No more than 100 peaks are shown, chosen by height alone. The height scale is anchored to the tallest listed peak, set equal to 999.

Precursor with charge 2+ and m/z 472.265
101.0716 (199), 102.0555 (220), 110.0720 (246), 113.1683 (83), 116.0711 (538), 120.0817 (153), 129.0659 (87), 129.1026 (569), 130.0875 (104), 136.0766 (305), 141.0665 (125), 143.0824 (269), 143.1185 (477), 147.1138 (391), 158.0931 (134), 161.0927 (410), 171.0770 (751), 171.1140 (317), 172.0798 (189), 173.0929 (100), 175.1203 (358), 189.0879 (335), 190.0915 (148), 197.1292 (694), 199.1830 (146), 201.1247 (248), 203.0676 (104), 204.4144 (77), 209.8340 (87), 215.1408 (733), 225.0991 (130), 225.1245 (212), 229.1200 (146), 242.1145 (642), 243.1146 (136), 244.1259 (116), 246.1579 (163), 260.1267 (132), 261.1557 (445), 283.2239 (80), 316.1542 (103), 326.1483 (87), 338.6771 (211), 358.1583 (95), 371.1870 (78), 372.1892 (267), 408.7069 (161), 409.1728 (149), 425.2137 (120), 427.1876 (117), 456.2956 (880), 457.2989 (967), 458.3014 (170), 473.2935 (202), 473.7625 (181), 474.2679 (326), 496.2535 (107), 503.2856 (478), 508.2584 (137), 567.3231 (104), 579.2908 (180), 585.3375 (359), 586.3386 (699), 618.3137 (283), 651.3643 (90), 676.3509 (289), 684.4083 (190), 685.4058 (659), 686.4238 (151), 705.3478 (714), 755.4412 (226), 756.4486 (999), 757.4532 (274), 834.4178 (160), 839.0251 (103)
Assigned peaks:
m/z 456.2956: y4
m/z 171.0770: b2-H2O
m/z 242.1145: b3-H2O
m/z 161.0927: a2
m/z 585.3375: y5
m/z 175.1203: y1
m/z 189.0879: b2
m/z 755.4412: y7
m/z 102.0555: imm E
m/z 684.4083: y6
m/z 172.0798: b2-H2O isotope
m/z 246.1579: y2
m/z 158.0931: y1-NH3
m/z 260.1267: b3
m/z 567.3231: y5-H2O
Peptide call: STAVEPLAR
Probability correct: 0.99
PTMs: none
Chemical formula: C40H70N12O14
Monoisotopic mass: 942.5134 Da
Bond coverage: 6 of 8
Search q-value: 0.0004
Organism: Saccharomyces cerevisiae
Measured neutral mass: 942.515 Da

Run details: Source species: Saccharomyces cerevisiae. Enzyme used for proteolysis: trypsin. The spectra were recorded with HCD fragmentation.